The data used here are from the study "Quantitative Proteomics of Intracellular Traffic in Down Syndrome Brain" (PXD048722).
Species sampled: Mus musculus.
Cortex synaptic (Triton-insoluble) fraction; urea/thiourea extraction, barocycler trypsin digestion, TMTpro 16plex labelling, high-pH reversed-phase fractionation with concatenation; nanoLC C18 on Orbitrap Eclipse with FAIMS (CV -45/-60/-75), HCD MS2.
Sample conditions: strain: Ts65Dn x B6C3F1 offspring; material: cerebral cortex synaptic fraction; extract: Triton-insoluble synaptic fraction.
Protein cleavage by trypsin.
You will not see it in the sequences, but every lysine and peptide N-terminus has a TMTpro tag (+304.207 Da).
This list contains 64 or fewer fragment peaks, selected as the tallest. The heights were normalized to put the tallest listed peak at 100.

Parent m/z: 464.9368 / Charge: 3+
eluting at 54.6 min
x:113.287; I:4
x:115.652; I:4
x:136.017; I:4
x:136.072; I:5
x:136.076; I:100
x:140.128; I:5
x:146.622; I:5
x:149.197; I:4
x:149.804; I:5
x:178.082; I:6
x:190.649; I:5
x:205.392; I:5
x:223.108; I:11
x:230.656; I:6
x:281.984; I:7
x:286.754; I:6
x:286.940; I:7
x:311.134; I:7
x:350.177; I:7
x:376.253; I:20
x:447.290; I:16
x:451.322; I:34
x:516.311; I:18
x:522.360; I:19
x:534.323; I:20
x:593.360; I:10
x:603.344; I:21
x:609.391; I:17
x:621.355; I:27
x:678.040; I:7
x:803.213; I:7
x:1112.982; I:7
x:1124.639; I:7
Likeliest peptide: AASSYSAK [firm, 99%]
Modified residues: only the fixed ones
Formula: C49[13C]14H103N11[15N]4O19
Theoretical neutral mass: 1391.7906 Da
Cleavages seen: 7 of 7
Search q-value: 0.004
Protein match: Valine--tRNA ligase (Vars1, Q9Z1Q9)
Position in protein: 1222-1229
Explained peaks:
136.076 Y immonium
376.253 b1+
447.290 b2+
451.322 y1+
516.311 b3-H2O+
522.360 y2+
534.323 b3+
593.360 a4+
603.344 b4-H2O+
609.391 y3+
621.355 b4+